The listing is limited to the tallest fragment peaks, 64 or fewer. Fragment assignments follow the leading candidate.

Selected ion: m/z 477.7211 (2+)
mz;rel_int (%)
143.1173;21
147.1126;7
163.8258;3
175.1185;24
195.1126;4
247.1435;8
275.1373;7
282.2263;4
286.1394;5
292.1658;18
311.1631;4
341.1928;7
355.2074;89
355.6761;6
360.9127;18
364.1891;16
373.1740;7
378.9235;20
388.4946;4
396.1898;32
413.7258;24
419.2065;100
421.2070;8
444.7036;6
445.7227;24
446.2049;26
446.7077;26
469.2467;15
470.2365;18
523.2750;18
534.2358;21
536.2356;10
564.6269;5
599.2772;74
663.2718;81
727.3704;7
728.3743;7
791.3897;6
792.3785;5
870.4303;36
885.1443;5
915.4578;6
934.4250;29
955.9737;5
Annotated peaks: y(1) +R at 175.1185, y(3) +PM[Oxidation] at 419.2065, y(4) +D at 534.2358, y(5) +E at 663.2718, y(6)^2 +K at 396.1898, b(2) +YK at 292.1658, b(3) +E at 421.2070, b(4) +D at 536.2356, y(3)-CH4SO at 355.2074, y(4)-CH4SO at 470.2365, y(5)-CH4SO at 599.2772, y(6)-CH4SO at 727.3704, y(6)-CH4SO^2 at 364.1891, b(2)-NH3 at 275.1373, p-CH4SO^2 at 445.7227, int KED at 373.1740
Sequences that fit:
1. YKEDPM[Oxidation]R | 99%
Modifications: oxidation on M6
Explained intensity: 62%
From protein: Membrane protein insertase YidC (yidC, Q6MGL3)
Protein positions: 395-401
Species: Bdellovibrio bacteriovorus
Measured neutral mass: 953.428 Da

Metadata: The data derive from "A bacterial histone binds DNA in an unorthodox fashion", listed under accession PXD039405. Sample conditions: organism: Bdellovibrio bacteriovorus; material: cells; extract: whole cell extract; method: Q Exactive, HCD, 120 min gradient. The protease used was trypsin. The fragments were produced by HCD.